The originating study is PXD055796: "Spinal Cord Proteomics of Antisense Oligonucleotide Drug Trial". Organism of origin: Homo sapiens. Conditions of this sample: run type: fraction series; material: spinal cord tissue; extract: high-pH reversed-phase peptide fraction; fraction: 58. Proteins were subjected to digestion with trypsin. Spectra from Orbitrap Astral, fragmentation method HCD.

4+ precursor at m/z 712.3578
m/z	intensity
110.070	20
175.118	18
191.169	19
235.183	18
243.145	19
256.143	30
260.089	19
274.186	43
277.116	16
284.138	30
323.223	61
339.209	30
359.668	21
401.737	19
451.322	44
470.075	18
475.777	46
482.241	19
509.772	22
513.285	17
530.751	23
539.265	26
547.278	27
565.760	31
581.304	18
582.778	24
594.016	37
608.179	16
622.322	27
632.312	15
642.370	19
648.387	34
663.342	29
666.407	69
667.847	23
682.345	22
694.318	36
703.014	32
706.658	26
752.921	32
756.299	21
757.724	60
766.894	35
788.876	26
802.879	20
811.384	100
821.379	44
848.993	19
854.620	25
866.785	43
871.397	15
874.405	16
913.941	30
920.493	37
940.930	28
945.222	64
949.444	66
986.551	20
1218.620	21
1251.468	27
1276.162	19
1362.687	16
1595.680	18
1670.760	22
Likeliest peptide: [+304.2071]-R[+0.9840]DRDDNSVVGSDFEPWTNK[+304.2071]
Match probability: 0.45
Runners-up: [+304.2071]-RDR[+0.9840]DDNSVVGSDFEPWTNK[+304.2071] (confidence 0.25); [+304.2071]-RDRDDN[+0.9840]SVVGSDFEPWTNK[+304.2071] (confidence 0.10)
Too few site-determining ions to place the modification firmly.
Neutral mass: 2845.402 Da
Peak assignments under the best match: 451.322 y1 | 666.407 y3 | 482.241 b5²⁺ | 539.265 b6²⁺ | 582.778 b7²⁺ | 632.312 b8²⁺ | 1362.687 b9 | 811.384 b12²⁺ | 949.444 b14²⁺ | 648.387 y3-H2O | 530.751 b6-NH3²⁺ | 802.879 b12-NH3²⁺ | 940.930 b14-NH3²⁺ | 260.089 GSD internal